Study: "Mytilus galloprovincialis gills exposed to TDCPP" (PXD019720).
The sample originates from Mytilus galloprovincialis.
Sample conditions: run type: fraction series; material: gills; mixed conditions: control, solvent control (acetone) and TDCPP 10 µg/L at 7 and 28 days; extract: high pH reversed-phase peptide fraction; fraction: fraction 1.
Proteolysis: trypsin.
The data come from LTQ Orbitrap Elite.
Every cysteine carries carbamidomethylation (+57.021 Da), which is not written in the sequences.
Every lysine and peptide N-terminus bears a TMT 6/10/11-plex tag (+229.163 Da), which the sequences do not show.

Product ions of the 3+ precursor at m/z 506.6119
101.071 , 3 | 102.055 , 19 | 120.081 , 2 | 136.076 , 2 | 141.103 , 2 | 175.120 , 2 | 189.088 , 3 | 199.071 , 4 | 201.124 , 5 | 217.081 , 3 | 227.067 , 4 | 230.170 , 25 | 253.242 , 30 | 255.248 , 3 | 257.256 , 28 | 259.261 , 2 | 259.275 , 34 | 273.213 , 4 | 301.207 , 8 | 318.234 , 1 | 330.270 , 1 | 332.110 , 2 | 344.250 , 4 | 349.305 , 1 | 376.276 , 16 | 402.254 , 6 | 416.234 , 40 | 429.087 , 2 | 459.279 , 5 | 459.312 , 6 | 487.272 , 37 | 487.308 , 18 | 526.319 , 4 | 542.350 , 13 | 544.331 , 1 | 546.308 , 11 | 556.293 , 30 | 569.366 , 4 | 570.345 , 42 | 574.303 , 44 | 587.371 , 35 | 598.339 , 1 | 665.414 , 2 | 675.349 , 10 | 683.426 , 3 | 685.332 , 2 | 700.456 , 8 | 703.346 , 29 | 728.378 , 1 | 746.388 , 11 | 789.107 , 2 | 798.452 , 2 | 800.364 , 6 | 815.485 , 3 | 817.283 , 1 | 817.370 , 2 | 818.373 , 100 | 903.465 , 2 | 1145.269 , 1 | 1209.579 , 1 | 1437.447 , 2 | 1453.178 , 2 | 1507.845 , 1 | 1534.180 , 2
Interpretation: ADASEDLQT[-18.0106]K (prob. 90%)
Elemental formula: C59[13C]8H110N14[15N]2O23; Precursor mass error: -0.0 ppm; Matched intensity: 72%; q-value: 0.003; Neutral mass: 1516.814 Da; Order not fixed by the main ion series: none
Fragment assignments: 101.071 = immonium Q | 102.055 = immonium E | 189.088 = int(SE-CO) | 199.071 = int(SE-H2O) | 217.081 = int(SE) | 230.170 = whole tag | 273.213 = a1 | 301.207 = b1 | 332.110 = int(SED) | 376.276 = y1 | 416.234 = b2 | 459.279 = a3 | 459.312 = y2 | 487.272 = b3 | 546.308 = a4 | 556.293 = b4-H2O | 569.366 = y3-H2O | 570.345 = y3-NH3 | 574.303 = b4 | 587.371 = y3 | 675.349 = a5 | 683.426 = y4-NH3 | 685.332 = b5-H2O | 700.456 = y4 | 703.346 = b5 | 798.452 = y5-NH3 | 800.364 = b6-H2O | 815.485 = y5 | 818.373 = b6